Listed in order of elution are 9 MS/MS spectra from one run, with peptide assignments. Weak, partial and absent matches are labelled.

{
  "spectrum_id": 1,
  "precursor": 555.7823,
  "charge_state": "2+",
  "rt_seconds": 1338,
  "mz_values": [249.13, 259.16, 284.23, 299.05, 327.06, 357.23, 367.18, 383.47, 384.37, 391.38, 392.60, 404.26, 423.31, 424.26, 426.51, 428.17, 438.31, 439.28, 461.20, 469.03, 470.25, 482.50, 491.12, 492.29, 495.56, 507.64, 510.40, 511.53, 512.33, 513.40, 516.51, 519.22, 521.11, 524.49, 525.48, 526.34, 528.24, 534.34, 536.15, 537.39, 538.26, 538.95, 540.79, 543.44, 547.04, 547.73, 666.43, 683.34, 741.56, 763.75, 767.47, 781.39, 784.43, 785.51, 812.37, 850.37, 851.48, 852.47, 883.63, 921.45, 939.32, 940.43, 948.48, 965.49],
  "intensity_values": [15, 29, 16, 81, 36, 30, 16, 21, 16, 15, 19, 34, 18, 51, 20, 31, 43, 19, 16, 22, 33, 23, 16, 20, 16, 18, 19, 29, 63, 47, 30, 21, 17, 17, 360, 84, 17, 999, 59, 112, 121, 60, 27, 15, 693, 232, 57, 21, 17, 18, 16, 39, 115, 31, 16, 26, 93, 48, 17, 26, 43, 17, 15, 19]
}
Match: YYTK[+43.0058]DIHK
Est. probability: 55%
Alternative assignments: YYTKDIHK[+43.0058] (prob. 15%)
Peak annotations under the best match:
a2+ 299.05
b2+ 327.06
b3+ 428.17
y4+ 512.33
p-H2O++ 547.04
p-NH3++ 547.73
y5-NH3+ 666.43
y5+ 683.34
y6+ 784.43
y6+ isotope 785.51

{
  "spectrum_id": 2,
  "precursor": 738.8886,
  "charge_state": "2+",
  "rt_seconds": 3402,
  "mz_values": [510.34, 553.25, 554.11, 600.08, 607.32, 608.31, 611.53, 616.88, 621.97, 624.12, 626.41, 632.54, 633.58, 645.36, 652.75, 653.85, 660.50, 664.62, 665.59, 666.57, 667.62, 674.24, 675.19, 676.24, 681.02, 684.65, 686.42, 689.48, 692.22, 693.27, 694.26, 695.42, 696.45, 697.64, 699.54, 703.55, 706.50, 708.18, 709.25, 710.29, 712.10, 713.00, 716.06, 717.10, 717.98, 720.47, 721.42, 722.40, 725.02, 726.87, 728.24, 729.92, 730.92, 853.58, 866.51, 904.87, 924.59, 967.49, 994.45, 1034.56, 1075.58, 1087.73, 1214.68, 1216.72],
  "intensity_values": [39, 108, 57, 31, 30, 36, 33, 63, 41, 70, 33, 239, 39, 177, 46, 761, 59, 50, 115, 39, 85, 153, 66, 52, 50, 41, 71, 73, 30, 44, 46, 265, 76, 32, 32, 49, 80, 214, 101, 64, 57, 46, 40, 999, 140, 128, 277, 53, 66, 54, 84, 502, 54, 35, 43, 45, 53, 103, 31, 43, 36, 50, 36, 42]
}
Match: VAPELTAK[+43.0058]AYENK
Est. probability: 75%
Peak annotations:
b5+ 510.34
y4+ 553.25
y5-NH3+ 607.32
y11++ 653.85
p-H2O++ 729.92
b8+ 853.58
y7+ 866.51
b9+ 924.59
y8+ 967.49
b11+ 1216.72

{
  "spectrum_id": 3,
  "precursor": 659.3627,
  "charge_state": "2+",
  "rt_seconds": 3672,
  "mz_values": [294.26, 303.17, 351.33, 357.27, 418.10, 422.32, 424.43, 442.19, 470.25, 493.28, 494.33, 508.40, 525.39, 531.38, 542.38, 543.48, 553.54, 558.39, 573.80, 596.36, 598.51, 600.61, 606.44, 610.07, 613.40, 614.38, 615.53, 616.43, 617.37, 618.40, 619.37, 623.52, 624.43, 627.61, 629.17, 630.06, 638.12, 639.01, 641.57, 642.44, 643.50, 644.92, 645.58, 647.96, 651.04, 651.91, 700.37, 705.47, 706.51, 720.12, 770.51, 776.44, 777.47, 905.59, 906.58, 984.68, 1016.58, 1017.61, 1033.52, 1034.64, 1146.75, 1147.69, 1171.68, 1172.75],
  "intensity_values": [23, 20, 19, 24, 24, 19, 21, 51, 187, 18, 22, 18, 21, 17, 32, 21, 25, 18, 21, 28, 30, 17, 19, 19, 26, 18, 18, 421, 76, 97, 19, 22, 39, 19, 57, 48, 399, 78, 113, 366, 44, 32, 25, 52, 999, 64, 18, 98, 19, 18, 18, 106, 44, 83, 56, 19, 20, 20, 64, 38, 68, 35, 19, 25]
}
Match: [+43.0058]-KIQEASPVQFK
Est. probability: 50%
Alternative assignments: K[+43.0058]IQEASPVQFK (prob. 35%)
Peak annotations under the best match:
y2+ 294.26
b4-NH3+ 525.39
b4+ 542.38
b5-NH3+ 596.36
b5+ 613.40
y5+ 618.40
y5+ isotope 619.37
y6+ 705.47
y6+ isotope 706.51
y7+ 776.44
y7+ isotope 777.47
y8+ 905.59
y8+ isotope 906.58
y9-NH3+ 1016.58
y9+ 1033.52
y9+ isotope 1034.64
y10+ 1146.75
y10+ isotope 1147.69

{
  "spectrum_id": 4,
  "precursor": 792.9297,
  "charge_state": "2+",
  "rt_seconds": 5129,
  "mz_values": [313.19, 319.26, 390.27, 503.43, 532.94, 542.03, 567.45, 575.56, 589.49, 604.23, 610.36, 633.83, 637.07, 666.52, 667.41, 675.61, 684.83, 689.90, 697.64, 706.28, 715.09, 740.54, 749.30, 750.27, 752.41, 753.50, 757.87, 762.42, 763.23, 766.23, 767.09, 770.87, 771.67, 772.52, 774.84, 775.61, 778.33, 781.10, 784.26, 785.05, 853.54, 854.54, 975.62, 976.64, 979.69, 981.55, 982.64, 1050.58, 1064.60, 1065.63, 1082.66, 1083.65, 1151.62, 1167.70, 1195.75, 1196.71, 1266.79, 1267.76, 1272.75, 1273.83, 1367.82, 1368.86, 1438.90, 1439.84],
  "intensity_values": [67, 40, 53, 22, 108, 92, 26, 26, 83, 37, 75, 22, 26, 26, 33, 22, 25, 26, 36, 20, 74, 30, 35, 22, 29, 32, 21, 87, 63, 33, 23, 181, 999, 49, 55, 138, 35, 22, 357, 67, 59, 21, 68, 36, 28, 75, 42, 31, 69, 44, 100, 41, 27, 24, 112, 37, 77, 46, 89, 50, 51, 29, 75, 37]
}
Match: [+43.0058]-LRPAEGWQTIATAK
Est. probability: 75%
Peak annotations:
b2+ 313.19
y3+ 319.26
y4+ 390.27
y5+ 503.43
b9-H2O++ 532.94
b9++ 542.03
b10-H2O++ 589.49
b5+ 610.36
y12++ 637.07
b6+ 667.41
y13++ 715.09
p-H2O++ 784.26
b7+ 853.54
b7+ isotope 854.54
y9+ 975.62
y9+ isotope 976.64
b8+ 981.55
b8+ isotope 982.64
b9-H2O+ 1064.60
b9+ 1082.66
b9+ isotope 1083.65
a10+ 1167.70
b10+ 1195.75
b10+ isotope 1196.71
b11+ 1266.79
b11+ isotope 1267.76
y12+ 1272.75
y12+ isotope 1273.83
b12+ 1367.82
b12+ isotope 1368.86
b13+ 1438.90
b13+ isotope 1439.84

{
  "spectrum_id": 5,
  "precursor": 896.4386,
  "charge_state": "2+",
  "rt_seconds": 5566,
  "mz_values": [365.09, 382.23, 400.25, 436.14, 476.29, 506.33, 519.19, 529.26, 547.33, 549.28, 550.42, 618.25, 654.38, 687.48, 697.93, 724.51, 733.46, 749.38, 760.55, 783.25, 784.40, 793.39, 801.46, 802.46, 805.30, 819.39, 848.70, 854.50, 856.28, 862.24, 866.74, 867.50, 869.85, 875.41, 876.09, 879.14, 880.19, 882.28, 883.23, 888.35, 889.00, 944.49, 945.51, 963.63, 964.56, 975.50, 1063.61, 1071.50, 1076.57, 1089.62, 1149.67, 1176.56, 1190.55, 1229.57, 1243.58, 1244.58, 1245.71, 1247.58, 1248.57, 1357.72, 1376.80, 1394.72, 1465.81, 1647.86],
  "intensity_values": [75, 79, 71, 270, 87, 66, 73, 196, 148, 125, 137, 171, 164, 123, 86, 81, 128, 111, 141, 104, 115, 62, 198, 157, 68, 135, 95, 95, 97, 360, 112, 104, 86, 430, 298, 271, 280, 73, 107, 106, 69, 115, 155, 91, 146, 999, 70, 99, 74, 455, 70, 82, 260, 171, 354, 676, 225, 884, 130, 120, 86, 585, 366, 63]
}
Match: [+43.0058]-HLAALPAMPNDNLDEK
Est. probability: 35%
Peak annotations:
b3+ 365.09
b4+ 436.14
b5+ 549.28
y5+ 618.25
y6+ 733.46
y8+ 944.49
b9+ 945.51
y11+ 1243.58

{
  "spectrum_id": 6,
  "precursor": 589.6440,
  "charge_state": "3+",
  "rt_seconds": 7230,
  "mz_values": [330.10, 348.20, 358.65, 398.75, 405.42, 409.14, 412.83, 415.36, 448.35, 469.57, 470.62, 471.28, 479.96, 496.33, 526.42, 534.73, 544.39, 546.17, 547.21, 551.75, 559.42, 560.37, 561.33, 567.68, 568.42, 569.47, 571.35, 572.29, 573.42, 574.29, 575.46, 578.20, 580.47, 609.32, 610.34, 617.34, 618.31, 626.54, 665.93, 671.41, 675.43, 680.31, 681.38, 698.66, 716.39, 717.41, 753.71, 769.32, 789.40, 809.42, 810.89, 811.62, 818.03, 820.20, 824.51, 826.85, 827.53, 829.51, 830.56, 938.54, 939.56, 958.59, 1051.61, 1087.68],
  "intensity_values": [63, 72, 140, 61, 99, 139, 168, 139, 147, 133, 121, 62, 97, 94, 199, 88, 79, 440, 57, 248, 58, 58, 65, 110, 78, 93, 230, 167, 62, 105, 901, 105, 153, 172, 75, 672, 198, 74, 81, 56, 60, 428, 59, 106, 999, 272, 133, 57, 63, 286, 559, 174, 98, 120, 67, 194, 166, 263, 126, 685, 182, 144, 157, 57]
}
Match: [+43.0058]-APRQIAEEIVAHFDK
Est. probability: 85%
Modified residues: carbamylation on the N-terminus | Chemical formula: C78H123N23O24 | Backbone bonds with an ion: 12 of 14
Peak annotations:
b7++ 405.42
y3+ 409.14
y7++ 415.36
y8++ 479.96
b4+ 496.33
b9++ 526.42
y9++ 544.39
y4+ 546.17
y4+ isotope 547.21
b5+ 609.32
b5+ isotope 610.34
y5+ 617.34
y5+ isotope 618.31
b6+ or b12++ 680.31
y6+ 716.39
y6+ isotope 717.41
b13++ 753.71
b7+ 809.42
b14++ 810.89
y14++ 826.85
y7+ 829.51
y7+ isotope 830.56
b8+ 938.54
b8+ isotope 939.56
y8+ 958.59
b9+ 1051.61
y9+ 1087.68

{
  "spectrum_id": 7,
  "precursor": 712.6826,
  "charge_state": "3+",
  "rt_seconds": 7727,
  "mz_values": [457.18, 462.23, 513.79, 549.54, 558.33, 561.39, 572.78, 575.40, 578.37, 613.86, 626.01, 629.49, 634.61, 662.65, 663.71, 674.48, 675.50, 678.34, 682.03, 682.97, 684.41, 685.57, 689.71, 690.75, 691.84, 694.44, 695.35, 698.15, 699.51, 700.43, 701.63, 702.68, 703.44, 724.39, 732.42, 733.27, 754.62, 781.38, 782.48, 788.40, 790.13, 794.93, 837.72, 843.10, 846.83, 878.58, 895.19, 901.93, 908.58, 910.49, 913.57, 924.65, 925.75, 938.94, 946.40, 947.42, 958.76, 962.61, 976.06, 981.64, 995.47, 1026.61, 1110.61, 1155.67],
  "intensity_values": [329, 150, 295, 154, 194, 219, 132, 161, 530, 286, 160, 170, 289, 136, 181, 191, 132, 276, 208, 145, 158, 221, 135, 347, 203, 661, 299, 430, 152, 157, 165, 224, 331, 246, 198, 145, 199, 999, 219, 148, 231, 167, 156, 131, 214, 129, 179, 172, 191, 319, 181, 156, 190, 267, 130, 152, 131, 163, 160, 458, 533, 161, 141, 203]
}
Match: [+43.0058]-SGGAELAQRLEAEGYDWIK
Est. probability: 85%
Modified residues: carbamylation on the N-terminus | Chemical formula: C93H142N26O32 | Backbone bonds with an ion: 12 of 18
Peak annotations:
b9++ 457.18
b10++ 513.79
b6+ 558.33
y4+ 561.39
b11++ 578.37
b12++ 613.86
b13++ 678.34
y11++ 690.75
y5+ 724.39
y12++ 754.62
y6+ 781.38
y6+ isotope 782.48
b15++ 788.40
y13++ 790.13
y7+ 910.49
b9+ 913.57
b17++ 938.94
y8+ 981.64
b18++ 995.47
b10+ 1026.61
y9+ 1110.61
b11+ 1155.67

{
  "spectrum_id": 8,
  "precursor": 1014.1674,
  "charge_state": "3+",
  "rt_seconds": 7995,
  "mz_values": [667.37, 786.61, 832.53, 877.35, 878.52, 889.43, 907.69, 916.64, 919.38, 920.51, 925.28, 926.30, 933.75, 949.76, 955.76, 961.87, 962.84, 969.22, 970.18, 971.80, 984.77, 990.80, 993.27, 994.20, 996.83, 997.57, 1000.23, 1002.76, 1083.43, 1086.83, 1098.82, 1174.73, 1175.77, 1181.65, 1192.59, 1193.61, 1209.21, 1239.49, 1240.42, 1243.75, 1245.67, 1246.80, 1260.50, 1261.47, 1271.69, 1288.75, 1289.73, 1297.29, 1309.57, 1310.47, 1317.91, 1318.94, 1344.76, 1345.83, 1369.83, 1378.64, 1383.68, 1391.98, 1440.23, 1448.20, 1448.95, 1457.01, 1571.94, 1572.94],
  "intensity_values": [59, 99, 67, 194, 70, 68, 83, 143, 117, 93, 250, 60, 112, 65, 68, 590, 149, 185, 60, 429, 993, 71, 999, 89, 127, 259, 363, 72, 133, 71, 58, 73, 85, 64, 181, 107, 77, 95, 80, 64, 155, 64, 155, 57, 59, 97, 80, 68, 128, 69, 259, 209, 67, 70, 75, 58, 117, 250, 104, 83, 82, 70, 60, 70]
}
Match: unassigned

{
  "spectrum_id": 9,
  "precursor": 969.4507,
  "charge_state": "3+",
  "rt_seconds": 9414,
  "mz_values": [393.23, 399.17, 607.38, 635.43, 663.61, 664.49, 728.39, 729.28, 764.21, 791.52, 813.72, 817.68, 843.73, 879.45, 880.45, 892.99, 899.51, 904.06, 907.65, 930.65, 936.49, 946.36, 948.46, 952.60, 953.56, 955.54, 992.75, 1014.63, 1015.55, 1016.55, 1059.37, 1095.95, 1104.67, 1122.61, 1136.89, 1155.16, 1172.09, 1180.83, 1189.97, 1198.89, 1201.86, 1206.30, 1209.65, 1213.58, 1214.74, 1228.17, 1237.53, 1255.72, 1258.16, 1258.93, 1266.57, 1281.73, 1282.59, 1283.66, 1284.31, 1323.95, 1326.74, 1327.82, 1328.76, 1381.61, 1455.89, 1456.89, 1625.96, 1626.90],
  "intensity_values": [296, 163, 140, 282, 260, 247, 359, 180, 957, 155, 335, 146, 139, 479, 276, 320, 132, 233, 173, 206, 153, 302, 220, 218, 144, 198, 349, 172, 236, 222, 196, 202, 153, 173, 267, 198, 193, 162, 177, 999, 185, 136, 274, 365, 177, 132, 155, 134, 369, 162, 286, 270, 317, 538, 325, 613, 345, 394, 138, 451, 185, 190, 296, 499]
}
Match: [+43.0058]-EQAEELRNSLIEAVC[+57.0215]ELDEELMDK
Est. probability: 60%
Peak annotations:
y3+ 393.23
b10++ 607.38
y5+ 635.43
b12++ 728.39
b13++ or y6+ 764.21
b14++ 813.72
y7+ 879.45
y7+ isotope 880.45
b7+ 899.51
y15++ 904.06
y8+ 992.75
b17++ 1014.63
b19++ 1136.89
b10+ 1213.58
b10+ isotope 1214.74
y10+ 1281.73
b11+ 1326.74
b12+ 1455.89
b12+ isotope 1456.89
b14+ 1625.96

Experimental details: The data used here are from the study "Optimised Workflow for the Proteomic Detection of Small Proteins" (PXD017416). The sample originates from Bacillus subtilis subsp. subtilis str. 168. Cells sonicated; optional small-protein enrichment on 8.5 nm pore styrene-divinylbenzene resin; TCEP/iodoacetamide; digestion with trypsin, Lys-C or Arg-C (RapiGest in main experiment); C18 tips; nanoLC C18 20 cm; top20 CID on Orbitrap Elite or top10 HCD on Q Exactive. Sample conditions: strain: 168 trp+; material: cells; extract: Lys-C digest; method: LTQ Orbitrap Elite, CID. Proteolysis was carried out with trypsin. How were the ions fragmented? By CID. Fragment masses are of low resolution, good to about 0.5 m/z.